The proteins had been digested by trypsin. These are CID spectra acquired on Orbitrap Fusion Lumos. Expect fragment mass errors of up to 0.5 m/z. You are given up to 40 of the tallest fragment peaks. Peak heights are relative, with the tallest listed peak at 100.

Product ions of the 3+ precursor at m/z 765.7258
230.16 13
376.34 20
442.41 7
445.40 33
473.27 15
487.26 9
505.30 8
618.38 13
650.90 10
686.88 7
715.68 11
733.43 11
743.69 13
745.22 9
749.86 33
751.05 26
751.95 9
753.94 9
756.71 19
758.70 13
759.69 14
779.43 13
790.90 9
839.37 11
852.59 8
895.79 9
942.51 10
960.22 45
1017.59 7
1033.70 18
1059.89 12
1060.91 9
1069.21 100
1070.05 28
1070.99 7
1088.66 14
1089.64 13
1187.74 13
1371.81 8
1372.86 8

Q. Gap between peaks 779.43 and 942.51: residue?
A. The residue mass of tyrosine (Y) is 163.06, which matches the gap of 163.08.

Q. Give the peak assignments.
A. 960.22 = y13²⁺ | 749.86 = y10-H2O²⁺ | 445.40 = y5²⁺ | 376.34 = y1 | 1088.66 = y7-NH3 | 618.38 = y3 | 779.43 = b4 | 839.37 = b11²⁺ | 733.43 = y4 | 942.51 = b5 | 895.79 = b12²⁺ | 487.26 = y2-H2O | 505.30 = y2

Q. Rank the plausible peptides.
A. [TMT6plex]-FWSEYFTTDRDLEK[TMT6plex] [0.99]